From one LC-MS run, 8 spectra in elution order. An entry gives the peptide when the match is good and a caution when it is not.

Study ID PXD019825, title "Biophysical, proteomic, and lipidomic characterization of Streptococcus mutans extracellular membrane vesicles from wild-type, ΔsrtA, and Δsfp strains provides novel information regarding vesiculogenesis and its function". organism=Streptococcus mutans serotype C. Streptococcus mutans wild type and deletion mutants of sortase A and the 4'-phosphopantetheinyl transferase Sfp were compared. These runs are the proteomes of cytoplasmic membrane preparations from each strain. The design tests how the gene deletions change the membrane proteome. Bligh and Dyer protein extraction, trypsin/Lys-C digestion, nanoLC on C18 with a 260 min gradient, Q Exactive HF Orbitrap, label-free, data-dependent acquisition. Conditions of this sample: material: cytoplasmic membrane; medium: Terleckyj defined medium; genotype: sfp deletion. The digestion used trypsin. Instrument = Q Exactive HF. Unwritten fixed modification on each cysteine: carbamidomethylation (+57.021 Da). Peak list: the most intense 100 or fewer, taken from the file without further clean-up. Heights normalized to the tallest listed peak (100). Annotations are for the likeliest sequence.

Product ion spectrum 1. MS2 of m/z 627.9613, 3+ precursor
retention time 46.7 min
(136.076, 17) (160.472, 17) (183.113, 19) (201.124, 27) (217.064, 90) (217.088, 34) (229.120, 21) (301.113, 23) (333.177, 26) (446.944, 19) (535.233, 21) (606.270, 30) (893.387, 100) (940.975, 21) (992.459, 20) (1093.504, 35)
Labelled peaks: y3 +GEK at 333.177; y5 +SN(deam) at 535.233; y6 +A at 606.270; y9 +GET at 893.387; y10 +V at 992.459; y11 +T at 1093.504; b2 +EV at 229.120; a2 at 201.124; imm. Y at 136.076
Likeliest peptide: EVVSNPYTVGETASN(deam)GEK (90%)
PTMs: deamidation on N15
Formula: C79H124N20O33
Protein match: Glucosyltransferase-I (gtfB, P08987)
Protein's organism: Streptococcus mutans
Measured neutral mass: 1880.862 Da

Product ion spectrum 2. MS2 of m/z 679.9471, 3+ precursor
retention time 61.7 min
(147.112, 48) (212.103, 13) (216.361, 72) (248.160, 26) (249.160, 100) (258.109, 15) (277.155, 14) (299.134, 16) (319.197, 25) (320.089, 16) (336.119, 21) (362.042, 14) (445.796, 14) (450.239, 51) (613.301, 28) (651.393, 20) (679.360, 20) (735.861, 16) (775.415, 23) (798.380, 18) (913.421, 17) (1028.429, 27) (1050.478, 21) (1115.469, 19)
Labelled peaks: y1 +K at 147.112; y2 +T at 248.160; y3 +A at 319.197; y4 +M at 450.239; y5 +Y at 613.301; y7 +GQ at 798.380; y8 +D at 913.421; y9 +D at 1028.429; y10 +S at 1115.469; b2 +LY at 277.155; a2 at 249.160; int(GDM(ox)) at 320.089; int(YGD) at 336.119
Likeliest peptide: LYYGDM(ox)YSDDGQYMATK at M+1 (99%)
PTMs: oxidation on M6
Formula: C89H125N19O32S2
Protein match: Glucosyltransferase-S (gtfD, P49331)
Protein's organism: Streptococcus mutans
Measured neutral mass: 2036.819 Da (M+1 peak)

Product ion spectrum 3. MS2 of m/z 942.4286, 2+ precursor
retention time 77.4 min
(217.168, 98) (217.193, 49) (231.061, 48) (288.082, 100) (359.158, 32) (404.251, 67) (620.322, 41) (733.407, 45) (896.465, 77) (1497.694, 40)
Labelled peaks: y4 at 404.251; y6 +TD at 620.322; y7 +I at 733.407; y8 +Y at 896.465; y14 at 1497.694; b2 +DD at 231.061; b3 +G at 288.082; int(GVDS) at 359.158
Likeliest peptide: DDGVDSN(deam)GNLYITDGSLK (80%) or DDGVDSNGN(deam)LYITDGSLK (10%)
Protein match: Carbohydrate-binding domain-containing protein (IGS65_007965, A0AAX1K1I4)
Protein's organism: Streptococcus mutans
Measured neutral mass: 1882.843 Da

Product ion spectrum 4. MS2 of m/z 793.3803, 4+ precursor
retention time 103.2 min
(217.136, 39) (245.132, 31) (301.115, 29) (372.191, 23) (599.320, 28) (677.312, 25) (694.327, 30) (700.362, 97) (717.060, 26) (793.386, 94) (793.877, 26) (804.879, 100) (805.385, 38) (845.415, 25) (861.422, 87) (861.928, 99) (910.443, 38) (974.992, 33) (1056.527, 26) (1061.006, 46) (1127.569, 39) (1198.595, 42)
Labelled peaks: y5 at 599.320; y6 +T at 700.362; y9 +ENI at 1056.527; y10 +A at 1127.569; y11 +A at 1198.595; y15^2+ at 804.879; y16^2+ +I at 861.422; y19^2+ +GAV at 974.992; y21^2+ +N(deam)G at 1061.006; b2 +MI at 245.132; b6 at 694.327; y8-NH3 at 910.443; a2 at 217.136; y15^2+ iso1 at 805.385; y16^2+ iso1 at 861.928
Likeliest peptide: MISQYAVAGEN(deam)GGAVIGTDHAAENITGFFTK (90%)
PTMs: deamidation on N11
Formula: C139H212N36O47S
Protein match: NH(3)-dependent NAD(+) synthetase (nadE, Q8CWY4)
Protein's organism: Streptococcus mutans
Measured neutral mass: 3169.492 Da

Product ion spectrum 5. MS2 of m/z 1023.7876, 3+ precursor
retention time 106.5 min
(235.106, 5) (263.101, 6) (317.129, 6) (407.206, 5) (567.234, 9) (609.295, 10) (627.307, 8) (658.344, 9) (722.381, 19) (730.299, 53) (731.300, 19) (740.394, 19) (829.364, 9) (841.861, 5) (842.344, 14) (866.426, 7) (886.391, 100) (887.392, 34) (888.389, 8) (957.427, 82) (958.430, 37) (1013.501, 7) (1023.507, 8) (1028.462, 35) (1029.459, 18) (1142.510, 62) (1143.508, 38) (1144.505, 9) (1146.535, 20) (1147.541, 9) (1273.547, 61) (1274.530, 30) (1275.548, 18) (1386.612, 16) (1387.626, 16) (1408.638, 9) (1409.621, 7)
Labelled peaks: y3 +MTR at 407.206; y4 +C at 567.234; y5 +Y at 730.299; y6 +V at 829.364; y7 +G at 886.391; y8 +A at 957.427; y9 +A at 1028.462; y10 +N at 1142.510; y11 +M at 1273.547; y12 +L at 1386.612; b6 at 627.307; b7 +I at 740.394; b11 at 1146.535; b13 +FD at 1408.638; b15^2+ +NC at 841.861; b6-H2O at 609.295; b7-H2O at 722.381; b9-H2O at 866.426; b10-H2O at 1013.501; int(SF) at 235.106; int(FD) at 263.101; int(MNA) at 317.129; y5 iso1 at 731.300; y7 iso1 at 887.392; y7 iso2 at 888.389; y8 iso1 at 958.430; y9 iso1 at 1029.459; y10 iso1 at 1143.508; y10 iso2 at 1144.505; b11 iso1 at 1147.541; y12 iso1 at 1387.626
Likeliest peptide: VSTHTTIGSFDFDNCLMNAAGVYCMTR at M+1 (95%)
PTMs: only the fixed ones
Formula: C129H198N36O43S4
Protein match: Dihydroorotate dehydrogenase (pyrD, A0AAX1JZC7)
Protein's organism: Streptococcus mutans
Measured neutral mass: 3068.341 Da (M+1 peak)

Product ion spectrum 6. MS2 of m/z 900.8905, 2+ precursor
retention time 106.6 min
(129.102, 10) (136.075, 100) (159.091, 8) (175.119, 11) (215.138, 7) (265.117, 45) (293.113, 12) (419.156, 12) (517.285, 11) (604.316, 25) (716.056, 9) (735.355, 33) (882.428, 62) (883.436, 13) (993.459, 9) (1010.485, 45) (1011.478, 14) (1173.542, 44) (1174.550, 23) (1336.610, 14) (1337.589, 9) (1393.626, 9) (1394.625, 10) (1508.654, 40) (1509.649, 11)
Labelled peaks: y1 +R at 175.119; y4 +GVW at 517.285; y5 +S at 604.316; y6 +M at 735.355; y7 +F at 882.428; y8 +Q at 1010.485; y9 +Y at 1173.542; y10 +Y at 1336.610; y11 +G at 1393.626; y12 +N(deam) at 1508.654; b2 +YE at 293.113; y8-NH3 at 993.459; a2 at 265.117; imm. Y at 136.075; imm. W at 159.091; y7 iso1 at 883.436; y9 iso1 at 1174.550; y11 iso1 at 1394.625; y12 iso1 at 1509.649
Likeliest peptide: YEN(deam)GYYQFMSGVWR (90%)
PTMs: deamidation on N3
Formula: C84H109N19O24S
Protein match: Glucosyltransferase-I (gtfB, P08987)
Protein's organism: Streptococcus mutans
Measured neutral mass: 1799.766 Da

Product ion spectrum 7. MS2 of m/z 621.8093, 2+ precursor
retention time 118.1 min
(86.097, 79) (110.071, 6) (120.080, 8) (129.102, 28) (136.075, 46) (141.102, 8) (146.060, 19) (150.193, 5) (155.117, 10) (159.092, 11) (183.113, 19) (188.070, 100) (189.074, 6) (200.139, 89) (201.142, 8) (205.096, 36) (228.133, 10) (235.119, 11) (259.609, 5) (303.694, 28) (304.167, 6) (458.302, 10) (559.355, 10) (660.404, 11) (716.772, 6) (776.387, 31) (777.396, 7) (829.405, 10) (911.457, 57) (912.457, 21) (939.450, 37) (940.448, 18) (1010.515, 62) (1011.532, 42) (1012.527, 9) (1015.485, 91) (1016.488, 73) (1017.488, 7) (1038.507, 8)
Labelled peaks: y1 +W at 205.096; y2 +V at 304.167; y9 at 1015.485; b2 +NI at 228.133; b8 at 776.387; b9 +Y at 939.450; a2 at 200.139; a9 at 911.457; imm. L/I at 86.097; imm. Y at 136.075; imm. W at 159.092; a2 iso1 at 201.142; b8 iso1 at 777.396; a9 iso1 at 912.457; b9 iso1 at 940.448; y9 iso1 at 1016.488; y9 iso2 at 1017.488
Likeliest peptide: NIGGEVIAYVW, carrying a sodium ion in place of a proton (+21.982 Da) at an undetermined site (40%) or none of these (60%)
Measured neutral mass: 1241.604 Da

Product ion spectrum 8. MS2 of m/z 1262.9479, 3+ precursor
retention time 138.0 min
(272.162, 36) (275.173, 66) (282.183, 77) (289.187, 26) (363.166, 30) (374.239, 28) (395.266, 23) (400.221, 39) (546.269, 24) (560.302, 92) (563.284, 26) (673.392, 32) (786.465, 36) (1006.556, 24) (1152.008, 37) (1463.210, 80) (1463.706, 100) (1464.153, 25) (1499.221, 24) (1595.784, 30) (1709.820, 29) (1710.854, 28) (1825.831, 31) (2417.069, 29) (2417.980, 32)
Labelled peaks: y3 +AGK at 275.173; y4 +V at 374.239; y6 +GE at 560.302; y7 +I at 673.392; y8 +I at 786.465; y10 +GY at 1006.556; y16 at 1709.820; y21^2+ at 1152.008; y27^2+ at 1463.210; b3 +SLA at 272.162; b4 +Q at 400.221; b5 +Y at 563.284; int(API) at 282.183; int(AQY) at 363.166; int(PIAI) at 395.266; y27^2+ iso1 at 1463.706
Likeliest peptide: SLAQYLDAPIAIIDYAQ(deam)DDDSSREEGYIIGEVAGK (25%) or none of these (75%)
Measured neutral mass: 3785.822 Da